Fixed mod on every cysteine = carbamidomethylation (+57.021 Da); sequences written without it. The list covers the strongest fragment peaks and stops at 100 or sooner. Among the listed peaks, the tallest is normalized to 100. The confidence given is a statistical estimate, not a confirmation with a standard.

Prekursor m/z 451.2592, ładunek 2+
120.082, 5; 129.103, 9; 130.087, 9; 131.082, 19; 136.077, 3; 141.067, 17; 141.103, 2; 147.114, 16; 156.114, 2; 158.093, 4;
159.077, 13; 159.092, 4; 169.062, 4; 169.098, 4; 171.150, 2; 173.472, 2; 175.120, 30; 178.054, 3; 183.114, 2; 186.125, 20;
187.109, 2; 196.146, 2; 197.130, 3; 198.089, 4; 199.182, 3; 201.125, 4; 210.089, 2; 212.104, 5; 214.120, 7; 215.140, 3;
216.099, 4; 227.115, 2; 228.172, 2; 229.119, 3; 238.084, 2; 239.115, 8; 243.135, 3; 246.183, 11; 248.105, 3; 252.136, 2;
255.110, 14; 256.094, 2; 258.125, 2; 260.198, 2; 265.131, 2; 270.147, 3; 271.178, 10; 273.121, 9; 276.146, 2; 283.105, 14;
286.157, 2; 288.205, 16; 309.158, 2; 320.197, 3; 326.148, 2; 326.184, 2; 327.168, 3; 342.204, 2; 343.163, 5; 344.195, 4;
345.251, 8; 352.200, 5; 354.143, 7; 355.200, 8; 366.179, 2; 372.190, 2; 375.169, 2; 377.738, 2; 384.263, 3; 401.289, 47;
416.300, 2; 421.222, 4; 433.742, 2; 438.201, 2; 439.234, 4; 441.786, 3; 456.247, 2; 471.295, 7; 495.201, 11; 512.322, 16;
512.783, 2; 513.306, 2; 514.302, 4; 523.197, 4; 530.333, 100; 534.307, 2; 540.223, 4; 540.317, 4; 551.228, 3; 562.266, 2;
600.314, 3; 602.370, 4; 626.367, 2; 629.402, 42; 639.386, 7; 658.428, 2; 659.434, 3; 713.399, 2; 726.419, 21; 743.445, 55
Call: GTNVEILR, 99%
Modifications: none | Formula: C38H68N12O13 | Calculated monoisotopic mass: 900.5029 Da | Backbone bonds with an ion: 6 of 7 | Stretches of unproven order: G1-T2
Peak assignments:
ion	m/z
a2	131.08
b2-H2O	141.07
y1-NH3	158.09
b2	159.08
y1	175.12
internal NV-CO	186.13
internal TN-H2O	198.09
internal VE-CO	201.13
internal NV	214.12
internal EI-CO	215.14
internal TN	216.10
internal VE	229.12
internal EI	243.14
b3-H2O	255.11
b3-NH3	256.09
y2-NH3	271.18
b3	273.12
y2	288.21
internal VEI	342.20
internal NVE	343.16
a4	344.20
b4	372.19
y3-NH3	384.26
y3	401.29
internal NVEI	456.25
y4-H2O	512.32
y4-NH3	513.31
y4	530.33
y5	629.40
y6-NH3	726.42
y6	743.45

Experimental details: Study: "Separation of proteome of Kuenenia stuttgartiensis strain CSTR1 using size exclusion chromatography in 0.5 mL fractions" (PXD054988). The sample derives from Candidatus Kuenenia stuttgartensis. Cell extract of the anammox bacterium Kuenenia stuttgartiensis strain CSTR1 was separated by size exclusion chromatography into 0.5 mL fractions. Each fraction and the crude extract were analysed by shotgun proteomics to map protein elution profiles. Recorded for this sample: run type: fraction series; strain: CSTR1; material: cell extract; extract: size exclusion fraction F17 (0.5 mL); fraction: F17. For digestion, trypsin was used. Which instrument and fragmentation? Orbitrap Fusion and HCD.